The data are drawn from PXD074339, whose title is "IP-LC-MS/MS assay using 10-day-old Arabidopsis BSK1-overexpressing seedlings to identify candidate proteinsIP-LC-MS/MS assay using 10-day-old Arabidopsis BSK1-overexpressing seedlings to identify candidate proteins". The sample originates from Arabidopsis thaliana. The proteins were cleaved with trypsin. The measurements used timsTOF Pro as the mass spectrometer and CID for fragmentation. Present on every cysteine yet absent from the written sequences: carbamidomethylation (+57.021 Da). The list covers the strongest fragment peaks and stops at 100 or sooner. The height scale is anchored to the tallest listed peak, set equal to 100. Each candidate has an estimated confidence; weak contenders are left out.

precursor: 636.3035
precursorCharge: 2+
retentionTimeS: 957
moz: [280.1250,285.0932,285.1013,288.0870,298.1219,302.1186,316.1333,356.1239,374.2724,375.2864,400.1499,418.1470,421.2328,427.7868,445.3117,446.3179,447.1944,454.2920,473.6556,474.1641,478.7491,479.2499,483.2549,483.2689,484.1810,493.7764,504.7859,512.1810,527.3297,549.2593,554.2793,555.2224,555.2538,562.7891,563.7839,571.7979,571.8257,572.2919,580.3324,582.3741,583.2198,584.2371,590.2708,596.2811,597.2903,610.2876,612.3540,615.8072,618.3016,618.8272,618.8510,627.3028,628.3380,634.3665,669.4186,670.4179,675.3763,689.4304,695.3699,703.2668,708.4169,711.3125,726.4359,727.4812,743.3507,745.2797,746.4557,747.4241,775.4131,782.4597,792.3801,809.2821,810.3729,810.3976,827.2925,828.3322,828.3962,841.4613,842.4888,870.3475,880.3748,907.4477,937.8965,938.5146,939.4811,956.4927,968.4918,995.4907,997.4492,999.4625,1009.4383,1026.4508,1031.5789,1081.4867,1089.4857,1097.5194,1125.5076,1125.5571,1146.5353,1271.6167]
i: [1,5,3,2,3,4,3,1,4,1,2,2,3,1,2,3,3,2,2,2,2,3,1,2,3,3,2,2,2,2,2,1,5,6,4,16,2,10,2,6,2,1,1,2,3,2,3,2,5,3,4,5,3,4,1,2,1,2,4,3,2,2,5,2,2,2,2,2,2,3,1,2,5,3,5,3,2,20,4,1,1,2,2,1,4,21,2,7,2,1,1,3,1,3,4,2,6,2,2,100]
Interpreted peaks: y3+ +KVK (374.2724), y4+ +A (445.3117), y5+ +H (582.3741), y6+ +S (669.4186), y7+ +G (726.4359), y8+ +D (841.4613), y8++ (421.2328), y9+ +D (956.4927), y9++ (478.7491), y10++ +W (571.7979), b2+ +[Acetyl]-SW (316.1333), b7+ (827.2925), b9+ +AK (1026.4508), b10+ +V (1125.5076), y7-H2O+ (708.4169), y9-NH3+ (939.4811), y10-NH3+ (1125.5571), y10-H2O++ (562.7891), b2-H2O+ (298.1219), b7-H2O+ (809.2821), a10+ (1097.5194), precursor-H2O++ (627.3028), precursor+ (1271.6167), int(DDG) (288.0870), int(WDDG) (474.1641)
Peptide call: [Acetyl]-SWDDGSHAKVK (almost certain, 99%)
Calculated monoisotopic mass: 1270.5942 Da
Error: -1.4 ppm
Explained intensity: 54%
Bond coverage: 10 of 10
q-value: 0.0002
Neutral mass: 1270.592 Da
Order not shown by the fragments: none